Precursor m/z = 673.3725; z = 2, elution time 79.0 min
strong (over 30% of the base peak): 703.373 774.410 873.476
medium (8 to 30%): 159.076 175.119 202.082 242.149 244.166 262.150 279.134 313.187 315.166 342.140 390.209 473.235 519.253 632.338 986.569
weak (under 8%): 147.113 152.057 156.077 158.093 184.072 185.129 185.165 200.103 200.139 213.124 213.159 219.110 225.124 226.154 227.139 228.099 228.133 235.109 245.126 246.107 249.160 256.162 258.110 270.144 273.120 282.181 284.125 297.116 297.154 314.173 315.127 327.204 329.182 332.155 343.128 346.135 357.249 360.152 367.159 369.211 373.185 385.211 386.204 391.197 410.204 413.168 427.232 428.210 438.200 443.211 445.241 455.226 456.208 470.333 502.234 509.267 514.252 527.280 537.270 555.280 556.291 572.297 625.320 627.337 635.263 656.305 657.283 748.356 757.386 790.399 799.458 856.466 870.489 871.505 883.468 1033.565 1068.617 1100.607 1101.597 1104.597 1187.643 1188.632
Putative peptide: IQAYAN[+0.9840]DVLLPK (confidence 85%); or anything else (confidence 15%)
Molecular formula: C62H100N14O19
Theoretical neutral mass: 1344.7289 Da
Explained intensity: 13%
Bond coverage: 8 of 11
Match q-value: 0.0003
Protein: Acetylornithine deacetylase (argE1, Q1LLZ1)
Protein's organism: Cupriavidus metallidurans
Order not fixed by the main ion series: I1-Q2, N6-V8
Assigned peaks: [(147.113, "y1"), (225.124, "b2-NH3"), (226.154, "y2-H2O"), (227.139, "y2-NH3"), (242.149, "b2"), (244.166, "y2"), (313.187, "b3"), (357.249, "y3"), (427.232, "y8-NH3++"), (470.333, "y4"), (799.458, "y7"), (870.489, "y8"), (1033.565, "y9"), (1104.597, "y10")]

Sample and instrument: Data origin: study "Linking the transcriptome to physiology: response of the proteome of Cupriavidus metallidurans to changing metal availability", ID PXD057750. Organism: Cupriavidus metallidurans CH34. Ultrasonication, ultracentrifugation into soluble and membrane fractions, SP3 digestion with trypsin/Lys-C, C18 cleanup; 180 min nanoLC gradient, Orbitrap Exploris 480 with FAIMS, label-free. Sample conditions: medium: Tris-buffered mineral salt medium with sodium gluconate. Digestion was done with trypsin. Spectra were recorded on Orbitrap Exploris 480 using HCD fragmentation.